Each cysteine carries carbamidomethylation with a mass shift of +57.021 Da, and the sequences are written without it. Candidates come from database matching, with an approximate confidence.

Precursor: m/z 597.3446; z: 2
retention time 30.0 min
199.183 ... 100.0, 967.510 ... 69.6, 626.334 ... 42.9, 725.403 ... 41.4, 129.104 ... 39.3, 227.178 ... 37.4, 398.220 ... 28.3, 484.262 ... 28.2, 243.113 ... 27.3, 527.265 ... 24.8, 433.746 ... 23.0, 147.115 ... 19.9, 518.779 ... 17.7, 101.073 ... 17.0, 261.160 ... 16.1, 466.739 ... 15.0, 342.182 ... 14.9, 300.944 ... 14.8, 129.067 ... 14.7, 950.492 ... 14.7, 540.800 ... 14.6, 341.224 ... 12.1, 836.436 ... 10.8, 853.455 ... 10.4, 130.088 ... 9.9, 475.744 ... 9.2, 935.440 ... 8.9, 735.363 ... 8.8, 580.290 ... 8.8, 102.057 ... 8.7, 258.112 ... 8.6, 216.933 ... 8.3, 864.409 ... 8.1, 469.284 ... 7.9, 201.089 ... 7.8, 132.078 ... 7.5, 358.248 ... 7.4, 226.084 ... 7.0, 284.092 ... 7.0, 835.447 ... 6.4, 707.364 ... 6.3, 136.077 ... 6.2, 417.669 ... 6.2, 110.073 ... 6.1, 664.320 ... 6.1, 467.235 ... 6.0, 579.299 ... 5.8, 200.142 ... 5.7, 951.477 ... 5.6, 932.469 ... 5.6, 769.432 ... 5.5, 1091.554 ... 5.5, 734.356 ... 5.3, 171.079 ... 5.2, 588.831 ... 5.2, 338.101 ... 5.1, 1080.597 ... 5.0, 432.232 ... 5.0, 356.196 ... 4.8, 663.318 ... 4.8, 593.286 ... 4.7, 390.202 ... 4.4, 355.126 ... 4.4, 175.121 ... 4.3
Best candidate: LINQVVEHNK (99%)
PTMs: none
Precursor error: +15.3 ppm
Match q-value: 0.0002
Species: Carnobacterium maltaromaticum
Precursor neutral mass: 1192.675 Da
Labelled peaks: 147.115 y1, 261.160 y2, 398.220 y3, 527.265 y4, 626.334 y5, 725.403 y6, 967.510 y8, 484.262 y8++, 1080.597 y9, 540.800 y9++, 227.178 b2, 341.224 b3, 469.284 b4, 129.104 y1-H2O, 130.088 y1-NH3, 835.447 y7-H2O, 836.436 y7-NH3, 475.744 y8-NH3++, 199.183 a2, 588.831 precursor-NH3++, 243.113 int. NQ, 342.182 int. NQV, 356.196 int. INQ, 101.073 immonium Q, 102.057 immonium E, 110.073 immonium H

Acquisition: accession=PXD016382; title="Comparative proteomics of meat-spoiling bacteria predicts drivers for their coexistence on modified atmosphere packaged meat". Experimental condition: material: bacterial cells; medium: meat simulation medium; time: exponential growth phase. Protein cleavage by trypsin. Acquired on Q Exactive HF-X with HCD.